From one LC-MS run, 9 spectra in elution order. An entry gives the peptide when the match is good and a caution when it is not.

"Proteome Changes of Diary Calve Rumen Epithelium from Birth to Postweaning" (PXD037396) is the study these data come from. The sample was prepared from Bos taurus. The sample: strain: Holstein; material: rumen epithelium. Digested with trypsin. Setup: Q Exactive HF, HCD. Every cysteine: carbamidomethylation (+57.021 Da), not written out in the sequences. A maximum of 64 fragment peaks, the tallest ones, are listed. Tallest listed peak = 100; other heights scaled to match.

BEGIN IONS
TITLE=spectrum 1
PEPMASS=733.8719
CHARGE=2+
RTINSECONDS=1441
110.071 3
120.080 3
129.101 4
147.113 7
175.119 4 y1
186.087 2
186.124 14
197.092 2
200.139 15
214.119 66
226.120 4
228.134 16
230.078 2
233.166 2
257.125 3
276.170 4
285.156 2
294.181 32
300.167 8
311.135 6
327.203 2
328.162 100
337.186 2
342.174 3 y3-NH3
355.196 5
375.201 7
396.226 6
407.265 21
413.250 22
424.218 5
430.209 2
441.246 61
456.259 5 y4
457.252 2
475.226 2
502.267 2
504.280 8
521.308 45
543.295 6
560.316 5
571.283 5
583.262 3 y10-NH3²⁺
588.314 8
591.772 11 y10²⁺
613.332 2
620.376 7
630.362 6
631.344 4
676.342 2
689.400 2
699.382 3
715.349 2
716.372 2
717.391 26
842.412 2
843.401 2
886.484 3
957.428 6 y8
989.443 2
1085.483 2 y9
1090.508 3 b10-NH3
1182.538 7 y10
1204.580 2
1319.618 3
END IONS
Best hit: LGLPQDQEEPSPR via the M+1 peak
Probability: 80%
Close rivals: anything else [20%]

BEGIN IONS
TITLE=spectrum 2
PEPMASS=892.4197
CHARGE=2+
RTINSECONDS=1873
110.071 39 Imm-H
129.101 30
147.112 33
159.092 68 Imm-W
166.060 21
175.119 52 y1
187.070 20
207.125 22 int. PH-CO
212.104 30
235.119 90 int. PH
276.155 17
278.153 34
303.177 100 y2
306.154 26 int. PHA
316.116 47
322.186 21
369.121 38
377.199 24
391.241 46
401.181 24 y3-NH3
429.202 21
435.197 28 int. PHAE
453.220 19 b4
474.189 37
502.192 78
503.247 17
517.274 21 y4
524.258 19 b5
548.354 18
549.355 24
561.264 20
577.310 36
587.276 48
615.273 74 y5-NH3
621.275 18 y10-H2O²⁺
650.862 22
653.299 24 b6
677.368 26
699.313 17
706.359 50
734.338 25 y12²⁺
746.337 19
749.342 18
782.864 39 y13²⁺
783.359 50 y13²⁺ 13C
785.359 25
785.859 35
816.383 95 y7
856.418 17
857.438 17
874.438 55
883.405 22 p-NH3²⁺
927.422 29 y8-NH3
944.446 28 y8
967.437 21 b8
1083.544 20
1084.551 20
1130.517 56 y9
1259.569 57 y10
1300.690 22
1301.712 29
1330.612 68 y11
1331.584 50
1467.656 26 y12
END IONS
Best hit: AFPHAEWQPSDVDQR via the M+1 peak
Probability: 99%

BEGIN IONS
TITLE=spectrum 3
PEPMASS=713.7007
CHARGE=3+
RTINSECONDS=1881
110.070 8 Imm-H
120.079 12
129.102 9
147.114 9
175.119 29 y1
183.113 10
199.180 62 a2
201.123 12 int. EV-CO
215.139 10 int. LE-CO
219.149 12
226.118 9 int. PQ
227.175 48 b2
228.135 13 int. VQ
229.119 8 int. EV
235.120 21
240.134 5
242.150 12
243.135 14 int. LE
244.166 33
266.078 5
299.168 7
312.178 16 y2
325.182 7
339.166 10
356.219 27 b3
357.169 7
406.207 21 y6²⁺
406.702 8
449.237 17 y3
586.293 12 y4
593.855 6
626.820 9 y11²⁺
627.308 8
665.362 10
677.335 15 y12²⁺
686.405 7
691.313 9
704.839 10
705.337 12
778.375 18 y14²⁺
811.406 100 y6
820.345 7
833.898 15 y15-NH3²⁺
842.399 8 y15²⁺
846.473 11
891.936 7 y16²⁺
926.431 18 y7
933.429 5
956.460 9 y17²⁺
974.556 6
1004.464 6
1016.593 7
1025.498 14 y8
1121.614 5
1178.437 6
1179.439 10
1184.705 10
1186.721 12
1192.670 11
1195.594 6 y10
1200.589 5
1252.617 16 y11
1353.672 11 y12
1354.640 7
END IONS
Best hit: LLEVQMATGGIVDPQHHHR via the M+1 peak
Probability: 99%

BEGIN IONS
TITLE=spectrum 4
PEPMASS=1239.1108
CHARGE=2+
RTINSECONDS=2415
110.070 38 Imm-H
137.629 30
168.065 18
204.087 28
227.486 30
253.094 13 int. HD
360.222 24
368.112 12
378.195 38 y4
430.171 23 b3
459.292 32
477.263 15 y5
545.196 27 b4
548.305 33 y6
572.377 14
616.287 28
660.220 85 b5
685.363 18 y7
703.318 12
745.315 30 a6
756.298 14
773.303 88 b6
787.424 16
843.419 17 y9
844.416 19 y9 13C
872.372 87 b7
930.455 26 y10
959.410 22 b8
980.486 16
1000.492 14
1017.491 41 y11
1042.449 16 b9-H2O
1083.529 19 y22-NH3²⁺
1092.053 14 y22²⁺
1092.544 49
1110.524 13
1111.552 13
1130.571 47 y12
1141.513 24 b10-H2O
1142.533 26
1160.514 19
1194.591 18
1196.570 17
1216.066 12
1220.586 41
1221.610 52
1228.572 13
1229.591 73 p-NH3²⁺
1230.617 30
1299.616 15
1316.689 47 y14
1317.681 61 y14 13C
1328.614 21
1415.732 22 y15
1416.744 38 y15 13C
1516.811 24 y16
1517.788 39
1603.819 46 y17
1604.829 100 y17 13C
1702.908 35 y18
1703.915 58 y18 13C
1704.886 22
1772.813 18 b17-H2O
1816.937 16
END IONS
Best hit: YEHDDIVSTVSVLSSGTHAVSGSK via the M+2 peak
Probability: 99%

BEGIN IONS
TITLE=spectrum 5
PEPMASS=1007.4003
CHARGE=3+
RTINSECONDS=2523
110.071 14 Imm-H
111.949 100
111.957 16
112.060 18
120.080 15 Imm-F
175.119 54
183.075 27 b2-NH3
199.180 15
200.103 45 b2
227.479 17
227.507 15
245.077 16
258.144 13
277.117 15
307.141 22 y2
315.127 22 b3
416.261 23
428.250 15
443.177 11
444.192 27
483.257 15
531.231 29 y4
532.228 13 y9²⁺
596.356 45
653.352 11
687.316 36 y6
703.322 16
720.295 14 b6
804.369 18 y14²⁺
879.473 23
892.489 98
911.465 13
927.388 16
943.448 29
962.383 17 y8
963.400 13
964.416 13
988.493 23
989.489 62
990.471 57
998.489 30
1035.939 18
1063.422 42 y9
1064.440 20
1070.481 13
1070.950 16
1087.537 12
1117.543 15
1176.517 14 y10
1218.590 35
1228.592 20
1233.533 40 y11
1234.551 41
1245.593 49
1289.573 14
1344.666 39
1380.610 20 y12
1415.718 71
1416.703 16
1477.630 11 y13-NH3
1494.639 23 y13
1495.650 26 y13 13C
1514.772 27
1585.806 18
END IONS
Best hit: AQDEFECAN[Deamidated]GECINFGLTCDGVSHCK via the M+1 peak
Probability: 85%
Close rivals: anything else [15%]

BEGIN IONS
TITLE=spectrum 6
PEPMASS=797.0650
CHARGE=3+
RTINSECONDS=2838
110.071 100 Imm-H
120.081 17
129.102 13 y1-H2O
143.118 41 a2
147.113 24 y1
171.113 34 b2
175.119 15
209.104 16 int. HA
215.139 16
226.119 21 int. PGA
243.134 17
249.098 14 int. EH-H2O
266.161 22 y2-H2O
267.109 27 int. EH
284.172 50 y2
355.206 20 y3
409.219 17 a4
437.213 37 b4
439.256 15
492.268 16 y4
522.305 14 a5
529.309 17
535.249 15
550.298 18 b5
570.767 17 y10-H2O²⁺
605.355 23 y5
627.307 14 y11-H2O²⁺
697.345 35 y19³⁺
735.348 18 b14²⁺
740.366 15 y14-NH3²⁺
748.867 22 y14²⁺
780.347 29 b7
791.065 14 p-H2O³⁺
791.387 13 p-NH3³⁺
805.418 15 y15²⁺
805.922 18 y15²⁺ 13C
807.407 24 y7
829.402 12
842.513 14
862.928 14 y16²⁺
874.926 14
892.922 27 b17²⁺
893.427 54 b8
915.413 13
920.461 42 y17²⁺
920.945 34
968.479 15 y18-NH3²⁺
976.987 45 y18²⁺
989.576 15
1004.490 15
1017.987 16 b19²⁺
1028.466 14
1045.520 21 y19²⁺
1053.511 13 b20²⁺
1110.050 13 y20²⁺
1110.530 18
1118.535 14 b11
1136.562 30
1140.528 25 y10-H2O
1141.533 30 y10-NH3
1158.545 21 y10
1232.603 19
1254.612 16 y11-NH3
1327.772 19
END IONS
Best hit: AVEHLDDLPGALSELSDLHAHK + a sodium ion in place of a proton (+21.982 Da) (site open)
Probability: 90%

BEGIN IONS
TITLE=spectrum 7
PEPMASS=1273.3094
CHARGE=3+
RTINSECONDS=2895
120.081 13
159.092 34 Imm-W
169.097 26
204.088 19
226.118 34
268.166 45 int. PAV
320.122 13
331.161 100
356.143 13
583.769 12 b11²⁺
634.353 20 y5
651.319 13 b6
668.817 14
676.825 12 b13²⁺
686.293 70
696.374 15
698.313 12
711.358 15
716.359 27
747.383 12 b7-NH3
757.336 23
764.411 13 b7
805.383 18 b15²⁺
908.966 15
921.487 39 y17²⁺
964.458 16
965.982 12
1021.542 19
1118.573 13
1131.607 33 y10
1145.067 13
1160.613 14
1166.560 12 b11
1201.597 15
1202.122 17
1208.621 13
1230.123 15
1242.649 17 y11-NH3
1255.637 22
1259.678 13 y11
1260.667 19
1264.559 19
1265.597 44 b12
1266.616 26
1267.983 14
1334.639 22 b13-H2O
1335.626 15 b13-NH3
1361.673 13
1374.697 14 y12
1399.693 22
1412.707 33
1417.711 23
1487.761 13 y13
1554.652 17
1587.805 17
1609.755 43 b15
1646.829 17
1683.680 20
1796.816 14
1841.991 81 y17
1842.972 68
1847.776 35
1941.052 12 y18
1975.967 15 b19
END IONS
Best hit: INNAHTIGCNAVSWAPAVVPGSLIDQPSGQKPNYIK via the M+1 peak
Probability: 90%

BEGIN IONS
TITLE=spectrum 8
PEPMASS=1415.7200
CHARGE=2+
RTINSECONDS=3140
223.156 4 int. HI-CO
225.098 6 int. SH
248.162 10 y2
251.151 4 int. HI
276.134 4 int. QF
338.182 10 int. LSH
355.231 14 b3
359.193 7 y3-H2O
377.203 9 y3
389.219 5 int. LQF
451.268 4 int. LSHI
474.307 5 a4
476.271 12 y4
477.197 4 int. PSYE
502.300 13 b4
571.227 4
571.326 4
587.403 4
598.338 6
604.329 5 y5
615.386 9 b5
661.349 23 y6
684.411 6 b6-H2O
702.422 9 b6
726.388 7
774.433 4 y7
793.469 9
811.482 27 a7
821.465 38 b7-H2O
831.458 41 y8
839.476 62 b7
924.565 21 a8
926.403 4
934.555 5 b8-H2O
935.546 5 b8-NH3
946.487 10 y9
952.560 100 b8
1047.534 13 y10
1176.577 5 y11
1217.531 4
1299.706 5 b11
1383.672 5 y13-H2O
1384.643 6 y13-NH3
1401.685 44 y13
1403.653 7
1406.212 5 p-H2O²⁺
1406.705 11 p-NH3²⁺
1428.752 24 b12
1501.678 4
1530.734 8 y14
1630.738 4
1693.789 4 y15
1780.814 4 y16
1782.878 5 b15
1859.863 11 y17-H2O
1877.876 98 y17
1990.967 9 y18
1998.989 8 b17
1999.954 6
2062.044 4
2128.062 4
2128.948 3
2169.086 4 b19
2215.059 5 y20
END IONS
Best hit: LLQFLSHIPSYEPQETDGLGQVETK via the M+1 peak
Probability: 99%

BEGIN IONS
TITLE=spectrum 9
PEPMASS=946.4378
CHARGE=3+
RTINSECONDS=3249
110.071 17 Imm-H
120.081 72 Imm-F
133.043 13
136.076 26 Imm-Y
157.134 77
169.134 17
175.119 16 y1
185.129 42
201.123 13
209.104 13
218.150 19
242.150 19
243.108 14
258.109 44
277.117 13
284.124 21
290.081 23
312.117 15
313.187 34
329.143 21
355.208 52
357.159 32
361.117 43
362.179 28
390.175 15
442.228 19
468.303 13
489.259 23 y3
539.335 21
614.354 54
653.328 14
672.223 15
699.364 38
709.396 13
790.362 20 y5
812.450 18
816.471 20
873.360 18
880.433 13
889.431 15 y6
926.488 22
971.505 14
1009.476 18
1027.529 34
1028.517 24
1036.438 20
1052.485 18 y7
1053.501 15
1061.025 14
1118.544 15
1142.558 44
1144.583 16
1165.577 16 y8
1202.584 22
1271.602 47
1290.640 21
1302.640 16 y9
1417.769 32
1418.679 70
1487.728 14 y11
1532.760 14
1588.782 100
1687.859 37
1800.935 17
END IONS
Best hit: DGFN[Deamidated]PADVEAGLYGQHLYVWDWQR
Probability: 20%
Close rivals: DGFNPADVEAGLYGQ[Deamidated]HLYVWDWQR [20%]; DGFNPADVEAGLYGQHLYVWDWQR via the M+1 peak [10%]; anything else [50%]